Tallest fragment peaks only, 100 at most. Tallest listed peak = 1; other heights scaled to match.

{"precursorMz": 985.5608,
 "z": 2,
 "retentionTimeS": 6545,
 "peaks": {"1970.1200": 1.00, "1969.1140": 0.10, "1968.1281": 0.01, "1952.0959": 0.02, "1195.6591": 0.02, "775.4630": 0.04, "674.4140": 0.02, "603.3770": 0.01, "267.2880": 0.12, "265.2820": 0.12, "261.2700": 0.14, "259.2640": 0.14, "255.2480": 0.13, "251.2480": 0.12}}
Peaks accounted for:
* 1195.6591 = y9
* 603.3770 = b3
* 674.4140 = b4
* 775.4630 = b5
* 1970.1200 = p
Ranked matches:
- [+304.2071]-AQVATPGGDTIFGK[+304.2071] (60%)
Measured neutral mass: 1969.107 Da

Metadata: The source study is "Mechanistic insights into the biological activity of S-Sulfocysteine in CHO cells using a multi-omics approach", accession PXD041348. Biological source: Cricetulus griseus. Sample details: run type: fraction series; strain: CHO-K1 GS; material: cells; extract: tryptic peptides, high pH reversed-phase fraction; fraction: fraction 3. Protein digestion was performed with trypsin. Spectra were acquired on timsTOF Pro.